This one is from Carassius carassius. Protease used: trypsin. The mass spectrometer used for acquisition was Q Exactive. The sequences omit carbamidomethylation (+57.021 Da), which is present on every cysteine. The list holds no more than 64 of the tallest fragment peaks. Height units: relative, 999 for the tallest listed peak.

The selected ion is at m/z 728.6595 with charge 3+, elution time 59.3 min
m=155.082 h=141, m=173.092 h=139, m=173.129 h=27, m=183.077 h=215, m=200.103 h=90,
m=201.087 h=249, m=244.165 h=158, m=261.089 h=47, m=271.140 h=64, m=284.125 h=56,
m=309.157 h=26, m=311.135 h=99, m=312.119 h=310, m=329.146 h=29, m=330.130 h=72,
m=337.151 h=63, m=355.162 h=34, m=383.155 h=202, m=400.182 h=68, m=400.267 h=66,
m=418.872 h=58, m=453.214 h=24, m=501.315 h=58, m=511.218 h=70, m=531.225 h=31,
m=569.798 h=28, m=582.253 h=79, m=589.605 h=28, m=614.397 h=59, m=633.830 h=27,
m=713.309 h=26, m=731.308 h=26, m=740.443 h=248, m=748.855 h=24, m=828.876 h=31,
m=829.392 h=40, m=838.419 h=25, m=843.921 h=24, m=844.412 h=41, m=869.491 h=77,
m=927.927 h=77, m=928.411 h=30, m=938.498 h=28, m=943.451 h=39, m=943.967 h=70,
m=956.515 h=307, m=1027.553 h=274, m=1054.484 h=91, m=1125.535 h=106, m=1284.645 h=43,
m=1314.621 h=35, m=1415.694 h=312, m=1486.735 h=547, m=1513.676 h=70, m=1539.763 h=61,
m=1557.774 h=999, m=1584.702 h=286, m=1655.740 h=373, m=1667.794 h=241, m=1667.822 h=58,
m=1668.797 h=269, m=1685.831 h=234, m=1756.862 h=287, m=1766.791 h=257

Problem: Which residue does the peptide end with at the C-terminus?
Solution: That is lysine (K).

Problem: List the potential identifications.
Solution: EAEAQAAMEQASEGS[+79.9663]LTRPK, secure

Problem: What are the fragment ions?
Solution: 244.165 is y2, 400.267 is y3, 501.315 is y4, 614.397 is y5, 838.419 is y7, 1054.484 is y9, 1125.535 is y10, 1513.676 is y13, 1584.702 is y14, 1655.740 is y15, 927.927 is y17++, 201.087 is b2, 330.130 is b3, 740.443 is y7-H3PO4, 869.491 is y8-H3PO4, 956.515 is y9-H3PO4, 1027.553 is y10-H3PO4, 1284.645 is y12-H3PO4, 1415.694 is y13-H3PO4, 1486.735 is y14-H3PO4, 1557.774 is y15-H3PO4, 1685.831 is y16-H3PO4, 1766.791 is y16-NH3, 1756.862 is y17-H3PO4, 943.451 is y18-H3PO4++, 183.077 is b2-H2O, 312.119 is b3-H2O, 383.155 is b4-H2O, 511.218 is b5-H2O, 582.253 is b6-H2O, 173.092 is a2, 200.103 is AQ internal, 261.089 is ME internal, 271.140 is AQA internal, 311.135 is EAQ-H2O internal, 329.146 is EAQ internal, 400.182 is AEAQ internal

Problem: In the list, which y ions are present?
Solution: y2, y3, y4, y5, y7, y9, y10, y13, y14, y15 and y17.

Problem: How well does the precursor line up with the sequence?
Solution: Calc. m/z 728.6595, error 0.0 ppm.

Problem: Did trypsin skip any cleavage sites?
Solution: None present.

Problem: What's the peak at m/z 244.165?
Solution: The m/z 244.165 peak is y2, meaning the last 2 residues (PK), charge 1+.